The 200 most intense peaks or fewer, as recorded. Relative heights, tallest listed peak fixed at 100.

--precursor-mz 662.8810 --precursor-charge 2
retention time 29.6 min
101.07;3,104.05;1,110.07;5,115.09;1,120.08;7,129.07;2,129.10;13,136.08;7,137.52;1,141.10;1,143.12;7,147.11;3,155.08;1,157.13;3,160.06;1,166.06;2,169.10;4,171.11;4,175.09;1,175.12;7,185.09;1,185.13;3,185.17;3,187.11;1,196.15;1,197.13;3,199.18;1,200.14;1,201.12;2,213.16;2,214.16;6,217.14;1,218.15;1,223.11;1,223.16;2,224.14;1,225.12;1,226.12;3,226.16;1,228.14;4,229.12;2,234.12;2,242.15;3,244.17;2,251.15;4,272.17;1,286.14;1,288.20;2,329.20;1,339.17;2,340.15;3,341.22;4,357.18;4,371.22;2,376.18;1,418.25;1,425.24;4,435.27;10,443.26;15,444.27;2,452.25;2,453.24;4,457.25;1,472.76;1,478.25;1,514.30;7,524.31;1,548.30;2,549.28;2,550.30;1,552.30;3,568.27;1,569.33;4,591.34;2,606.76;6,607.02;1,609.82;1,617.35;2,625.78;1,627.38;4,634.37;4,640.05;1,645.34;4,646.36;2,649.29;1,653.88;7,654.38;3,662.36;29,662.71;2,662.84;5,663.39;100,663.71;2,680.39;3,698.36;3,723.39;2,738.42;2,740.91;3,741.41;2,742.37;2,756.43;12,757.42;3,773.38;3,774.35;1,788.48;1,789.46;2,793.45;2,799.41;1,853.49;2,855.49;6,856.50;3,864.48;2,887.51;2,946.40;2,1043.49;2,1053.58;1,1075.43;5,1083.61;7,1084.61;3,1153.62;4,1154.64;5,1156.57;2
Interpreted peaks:
  147.11 y1
  218.15 y2
  443.26 y4
  514.30 y5
  627.38 y6
  756.43 y7
  855.49 y8
  1083.61 y10
  242.15 b2
  357.18 b3
  569.33 b5
  698.36 b6
  129.10 y1-H2O
  200.14 y2-H2O
  201.12 y2-NH3
  738.42 y7-H2O
  224.14 b2-H2O
  225.12 b2-NH3
  339.17 b3-H2O
  340.15 b3-NH3
  452.25 b4-H2O
  453.24 b4-NH3
  552.30 b5-NH3
  793.45 b7-H2O
  864.48 b8-H2O
  101.07 a1
  214.16 a2
  653.88 precursor-H2O 2+
  654.38 precursor-H2O 2+ M+1
  856.50 y8 M+1
  1084.61 y10 M+1
Suggested sequence: QLDLVEIAPQAK
Certainty: confident, 99%
Modified residues: none
Elemental formula: C59H101N15O19
Share of listed intensity explained: 28%
Backbone bonds with an ion: 9 of 11
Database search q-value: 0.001
Protein match: Translation initiation factor IF-3 (infC, A0A1M6F777)
Order not fixed by the main ion series: Q1-L2, P9-Q10

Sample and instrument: The sample is from Desulfofundulus sp. TPOSR. The sample: strain: TPOSR (DSM 110707); genome: GCF_011393055.1; material: cells; treatment: lactate (20 mM) as electron donor; time: mid-exponential phase. Digested with trypsin. Instrument used: Orbitrap Exploris 480. Fragmentation used: HCD.